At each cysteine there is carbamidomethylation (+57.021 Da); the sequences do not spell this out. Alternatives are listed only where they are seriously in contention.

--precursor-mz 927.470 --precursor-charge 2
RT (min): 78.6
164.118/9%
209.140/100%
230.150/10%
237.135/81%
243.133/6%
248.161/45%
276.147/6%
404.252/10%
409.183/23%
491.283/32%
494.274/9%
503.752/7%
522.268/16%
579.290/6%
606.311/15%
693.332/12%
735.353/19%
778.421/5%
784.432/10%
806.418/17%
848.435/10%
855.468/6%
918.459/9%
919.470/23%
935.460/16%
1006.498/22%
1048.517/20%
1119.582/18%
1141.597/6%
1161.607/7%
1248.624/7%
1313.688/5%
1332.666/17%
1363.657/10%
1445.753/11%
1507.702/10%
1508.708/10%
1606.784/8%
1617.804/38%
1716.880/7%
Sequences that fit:
1. HVGDLGNIEAIEDSGVTK (0.99)
Modifications: none | Molecular formula: C78H128N22O30 | Monoisotopic mass: 1852.9167 Da | Matched intensity: 95% | Backbone bonds with an ion: 15 of 17 | Observed mass: 1852.925 Da | Order not shown by the fragments: G3-D4, T17-K18
Explained peaks: 209.140 [a2] | 230.150 [y2-18] | 237.135 [b2] | 243.133 [internal IE] | 248.161 [y2] | 276.147 [b3-18] | 404.252 [y4] | 409.183 [b4] | 491.283 [y5] | 494.274 [a5] | 503.752 [b10^2] | 522.268 [b5] | 579.290 [b6] | 606.311 [y6] | 693.332 [b7] | 735.353 [y7] | 778.421 [a8] | 806.418 [b8] | 848.435 [y8] | 918.459 [precursor-18^2] | 919.470 [y9] | 935.460 [b9] | 1006.498 [b10] | 1048.517 [y10] | 1119.582 [b11] | 1161.607 [y11] | 1248.624 [b12] | 1332.666 [y13] | 1363.657 [b13] | 1445.753 [y14] | 1507.702 [b15] | 1508.708 [b15+i] | 1606.784 [b16] | 1617.804 [y16] | 1716.880 [y17]

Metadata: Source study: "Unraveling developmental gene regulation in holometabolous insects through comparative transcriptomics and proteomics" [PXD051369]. The biological source of the sample is Bombyx mori. Experimental condition: material: whole animal; time: egg, freshly laid (white); stage: egg. The digestion used trypsin. Data were collected with HCD fragmentation on Orbitrap Exploris 480.